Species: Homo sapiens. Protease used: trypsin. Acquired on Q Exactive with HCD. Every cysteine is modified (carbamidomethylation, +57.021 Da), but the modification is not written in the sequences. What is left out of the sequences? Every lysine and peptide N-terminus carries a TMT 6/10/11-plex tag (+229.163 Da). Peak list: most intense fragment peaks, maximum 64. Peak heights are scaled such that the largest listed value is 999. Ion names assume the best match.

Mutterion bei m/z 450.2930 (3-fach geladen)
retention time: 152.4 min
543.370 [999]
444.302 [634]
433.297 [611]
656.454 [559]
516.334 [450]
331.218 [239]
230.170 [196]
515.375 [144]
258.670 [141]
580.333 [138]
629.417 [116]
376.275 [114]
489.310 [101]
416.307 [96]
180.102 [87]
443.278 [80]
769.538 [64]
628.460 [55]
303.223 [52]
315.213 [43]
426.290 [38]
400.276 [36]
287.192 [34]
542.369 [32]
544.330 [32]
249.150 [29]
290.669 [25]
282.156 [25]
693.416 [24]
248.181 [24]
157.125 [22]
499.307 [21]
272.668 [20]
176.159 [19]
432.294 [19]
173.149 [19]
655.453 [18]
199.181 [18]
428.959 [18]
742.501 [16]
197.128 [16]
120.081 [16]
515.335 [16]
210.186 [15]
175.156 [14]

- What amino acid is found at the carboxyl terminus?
  K, lysine.

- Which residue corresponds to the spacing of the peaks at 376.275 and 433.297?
  A gap of 57.022 fits glycine (G), residue mass 57.021.

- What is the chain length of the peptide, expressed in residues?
  Its length is 8 residues.

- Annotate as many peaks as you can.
  - 376.275: y1 +K
- 433.297: y2 +G
- 580.333: y3 +M[Oxidation]
- 290.669: y3++
- 693.416: y4 +L
- 331.218: b1 +T
- 444.302: b2 +L
- 543.370: b3 +V
- 656.454: b4 +L
- 769.538: b5 +L
- 516.334: y3-CH4SO
- 258.670: y3-CH4SO++
- 282.156: y3-NH3++
- 629.417: y4-CH4SO
- 742.501: y5-CH4SO
- 426.290: b2-H2O
- 303.223: a1
- 416.307: a2
- 515.375: a3
- 628.460: a4
- 428.959: prec-CH4SO+++
- 230.170: cleaved tag

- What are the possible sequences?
  1) TLVLLM[Oxidation]GK: almost certain, 99%

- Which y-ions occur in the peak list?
  y1, y2, y3 and y4.

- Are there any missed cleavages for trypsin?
  Count: 0.

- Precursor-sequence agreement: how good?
  By calculation the m/z is 450.2928, which means an error of +0.5 ppm.